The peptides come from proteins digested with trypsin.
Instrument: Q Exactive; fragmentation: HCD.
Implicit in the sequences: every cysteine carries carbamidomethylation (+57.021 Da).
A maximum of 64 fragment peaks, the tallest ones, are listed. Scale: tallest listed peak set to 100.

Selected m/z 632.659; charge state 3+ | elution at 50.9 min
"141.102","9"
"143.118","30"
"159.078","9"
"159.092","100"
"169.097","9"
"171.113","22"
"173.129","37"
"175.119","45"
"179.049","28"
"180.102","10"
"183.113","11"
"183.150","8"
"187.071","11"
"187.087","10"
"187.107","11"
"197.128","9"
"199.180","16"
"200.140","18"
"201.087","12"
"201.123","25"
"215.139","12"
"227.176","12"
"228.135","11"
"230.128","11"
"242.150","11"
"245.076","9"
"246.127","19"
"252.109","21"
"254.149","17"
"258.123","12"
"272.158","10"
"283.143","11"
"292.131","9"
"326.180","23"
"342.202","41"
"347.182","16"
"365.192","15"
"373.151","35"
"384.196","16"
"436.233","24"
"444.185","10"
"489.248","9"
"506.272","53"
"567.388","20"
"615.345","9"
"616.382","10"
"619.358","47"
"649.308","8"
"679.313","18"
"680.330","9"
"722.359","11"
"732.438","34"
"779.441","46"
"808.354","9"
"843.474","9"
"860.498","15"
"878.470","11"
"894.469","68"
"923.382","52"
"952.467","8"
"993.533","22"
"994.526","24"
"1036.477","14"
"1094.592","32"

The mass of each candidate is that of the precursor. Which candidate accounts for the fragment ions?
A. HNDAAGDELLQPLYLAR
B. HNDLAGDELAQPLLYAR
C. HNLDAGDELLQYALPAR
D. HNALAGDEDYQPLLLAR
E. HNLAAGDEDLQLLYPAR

E (HNLAAGDEDLQLLYPAR). Matched b and y ions by option: 6 for A, 5 for B, 3 for C, 6 for D and 12 for E.

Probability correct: 99%
Fragment matches:
ion	m/z
y1	175.119
b2	252.109
y3-NH3	326.180
b3-H2O	347.182
b3	365.192
b4	436.233
b5-H2O	489.248
y4	506.272
y5	619.358
b7	679.313
y13-NH3^2	722.359
y6	732.438
b8	808.354
y7-NH3	843.474
y7	860.498
b9	923.382
b10	1036.477